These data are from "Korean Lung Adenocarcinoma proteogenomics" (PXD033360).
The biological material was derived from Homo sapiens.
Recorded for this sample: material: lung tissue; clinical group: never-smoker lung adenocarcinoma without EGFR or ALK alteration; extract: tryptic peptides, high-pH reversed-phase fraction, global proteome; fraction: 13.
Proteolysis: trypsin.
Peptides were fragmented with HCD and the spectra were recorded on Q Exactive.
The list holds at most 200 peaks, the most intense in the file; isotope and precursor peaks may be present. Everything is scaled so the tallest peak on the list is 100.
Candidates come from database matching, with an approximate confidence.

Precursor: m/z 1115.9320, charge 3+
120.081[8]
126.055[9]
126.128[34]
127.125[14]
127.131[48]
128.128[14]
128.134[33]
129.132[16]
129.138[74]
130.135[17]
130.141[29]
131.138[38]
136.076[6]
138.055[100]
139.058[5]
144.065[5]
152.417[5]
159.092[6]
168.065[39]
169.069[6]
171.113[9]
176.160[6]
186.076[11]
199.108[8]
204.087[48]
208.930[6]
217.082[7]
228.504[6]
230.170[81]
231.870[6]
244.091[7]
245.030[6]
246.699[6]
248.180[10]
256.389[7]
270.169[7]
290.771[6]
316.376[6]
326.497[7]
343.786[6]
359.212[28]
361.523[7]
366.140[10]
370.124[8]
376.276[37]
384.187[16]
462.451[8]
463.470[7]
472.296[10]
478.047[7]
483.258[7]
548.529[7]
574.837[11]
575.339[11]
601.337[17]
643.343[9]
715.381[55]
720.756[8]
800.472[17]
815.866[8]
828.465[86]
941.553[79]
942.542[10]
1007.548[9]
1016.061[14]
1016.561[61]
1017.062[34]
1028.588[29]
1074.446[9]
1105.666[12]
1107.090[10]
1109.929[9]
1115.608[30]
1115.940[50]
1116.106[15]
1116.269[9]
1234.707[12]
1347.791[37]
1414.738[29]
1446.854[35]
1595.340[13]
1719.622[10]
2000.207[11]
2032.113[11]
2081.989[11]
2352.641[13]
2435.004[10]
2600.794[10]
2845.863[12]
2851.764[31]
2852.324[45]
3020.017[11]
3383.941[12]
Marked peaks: 376.28 -> y1 | 1105.67 -> y5 | 1234.71 -> y6 | 1347.79 -> y7 | 1446.85 -> y8 | 359.21 -> b1 | 472.30 -> b2 | 601.34 -> b3 | 715.38 -> b4 | 828.47 -> b5 | 941.55 -> b6 | 1028.59 -> b7 | 1414.74 -> b10 | 800.47 -> a5 | 1109.93 -> precursor-H2O+++ | 1115.94 -> precursor+++ | 230.17 -> intact tag | 126.13 -> reporter | 127.13 -> reporter | 127.13 -> reporter | 128.13 -> reporter | 128.13 -> reporter | 129.13 -> reporter | 129.14 -> reporter | 130.14 -> reporter | 130.14 -> reporter | 131.14 -> reporter | 1116.27 -> precursor+++ 13C
Plausible peptides:
1) (tmt)-ELENLLSQEEEENIVLEEENK(tmt)K(tmt), 99%
PTMs: a TMT 6/10/11-plex tag on the N-terminus, a TMT 6/10/11-plex tag on K21 and a TMT 6/10/11-plex tag on K22 | Formula: C136[13C]12H244N31[15N]3O52 | Precursor error: -2.0 ppm | Intensity explained: 52% | Cleavages seen: 13 of 21 | Protein: Golgin subfamily B member 1 (GOLGB1, Q14789) | Species: Homo sapiens | Observed mass: 3344.774 Da